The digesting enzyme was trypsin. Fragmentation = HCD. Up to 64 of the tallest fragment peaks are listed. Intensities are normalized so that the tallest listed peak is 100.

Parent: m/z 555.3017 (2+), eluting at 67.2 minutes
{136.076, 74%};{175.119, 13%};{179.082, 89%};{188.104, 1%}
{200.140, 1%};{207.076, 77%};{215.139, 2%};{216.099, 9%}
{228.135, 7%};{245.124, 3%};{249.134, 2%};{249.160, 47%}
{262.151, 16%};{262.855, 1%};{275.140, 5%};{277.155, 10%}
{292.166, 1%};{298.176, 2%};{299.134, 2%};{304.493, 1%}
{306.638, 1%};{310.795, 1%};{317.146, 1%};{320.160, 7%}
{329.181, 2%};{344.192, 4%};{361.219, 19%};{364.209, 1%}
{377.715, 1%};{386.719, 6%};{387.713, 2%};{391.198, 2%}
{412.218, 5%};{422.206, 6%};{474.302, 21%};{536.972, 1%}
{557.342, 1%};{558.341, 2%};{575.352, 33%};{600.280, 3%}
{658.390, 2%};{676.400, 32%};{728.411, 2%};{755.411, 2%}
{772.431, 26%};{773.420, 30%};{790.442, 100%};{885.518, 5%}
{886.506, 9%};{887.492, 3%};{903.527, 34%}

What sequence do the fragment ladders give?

Precursor: m/z 555.3017; charge: 2+; neutral mass: 1108.589 Da.

y ladder as read from the C-terminus, with water plus a proton (19.018) as the base:
y1 175.119: +156.101 = R
y2 262.151: +87.032 = S
y3 361.219: +99.068 = V
y4 474.302: +113.083 = L/I
y5 575.352: +101.050 = T
y6 676.400: +101.048 = T
y7 790.442: +114.042 = N
y8 903.527: +113.085 = L/I
Intact peptide (MH+) less the final y ion: 206.07 = Y with the terminal +43.01

The b-ion series, read from the N-terminus, with a start of 1.007 (one proton):
b1 207.076: +206.069 = Y with the terminal +43.01
b2 320.160: +113.084 = L/I

Result: [Carbamyl]-YINTTLVSR, 1108.588 Da (calculated). The steps do not tell L from I, so the letters chosen there are not shown by the ladders.

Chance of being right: 0.99
Marked peaks:
y7+	790.442
a1+	179.082
b1+	207.076
imm. Y	136.076
y8+	903.527
y5+	575.352
y6+	676.400
y7-NH3+	773.420
y7-H2O+	772.431
y4+	474.302
y3+	361.219
y2+	262.151
y1+	175.119
y8-NH3+	886.506
internal NT	216.099
b2+	320.160
internal IN	228.135
y7-H2O++	386.719
y8-H2O+	885.518
y3-NH3+	344.192
y2-NH3+	245.124
internal NTT-H2O	299.134
y6-H2O+	658.390
internal TL	215.139
internal INT	329.181
y5-H2O+	557.342
internal NT-CO	188.104
internal IN-CO	200.140
internal NTT	317.146
a2+	292.166